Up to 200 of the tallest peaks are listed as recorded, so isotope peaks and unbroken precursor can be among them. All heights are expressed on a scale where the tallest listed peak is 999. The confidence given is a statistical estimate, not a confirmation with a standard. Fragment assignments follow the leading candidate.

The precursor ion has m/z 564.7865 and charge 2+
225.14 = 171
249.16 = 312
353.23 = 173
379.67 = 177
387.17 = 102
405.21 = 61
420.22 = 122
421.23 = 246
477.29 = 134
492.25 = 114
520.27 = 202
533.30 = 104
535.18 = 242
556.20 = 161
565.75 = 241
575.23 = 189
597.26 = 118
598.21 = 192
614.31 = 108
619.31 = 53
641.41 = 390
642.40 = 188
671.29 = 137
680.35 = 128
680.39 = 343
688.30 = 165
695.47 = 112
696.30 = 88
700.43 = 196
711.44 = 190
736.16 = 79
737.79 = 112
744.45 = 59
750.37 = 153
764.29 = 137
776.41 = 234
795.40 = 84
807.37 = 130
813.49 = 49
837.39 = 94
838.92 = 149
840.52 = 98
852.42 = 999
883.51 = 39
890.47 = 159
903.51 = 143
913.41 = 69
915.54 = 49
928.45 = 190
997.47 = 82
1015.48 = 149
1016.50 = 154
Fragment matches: y3+ +SWK = 420.22, y4+ +L = 533.30, y6+ +DF = 795.40, y7+ +G = 852.42, y8+ +Y = 1015.48, y8-H2O+ = 997.47, a2+ = 249.16
Interpretation: LYGDFLSWK
Reliability: almost certain
Modifications: none
Formula: C56H77N11O14
Monoisotopic mass: 1127.5651 Da
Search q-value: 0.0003
Source protein: Trafficking protein particle complex subunit 9 (Trappc9, Q3U0M1)
Protein positions: 762-770
Species: Mus musculus
Observed mass: 1127.558 Da

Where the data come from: Origin (species): Mus musculus. Sperm lysed in 8 M urea with protease inhibitors, sonicated, BCA-quantified, trypsin-digested, TMT-labelled; UPLC coupled to timsTOF Pro; MaxQuant search against UniProt mouse. Experimental condition: material: sperm from caudal epididymis; time: 8 weeks old; multiplexed genotypes: Tmem232 knockout and wild type. The sample was digested using trypsin. The spectra were recorded on timsTOF Pro. Charge deconvolution was applied to those fragments whose charge was readable.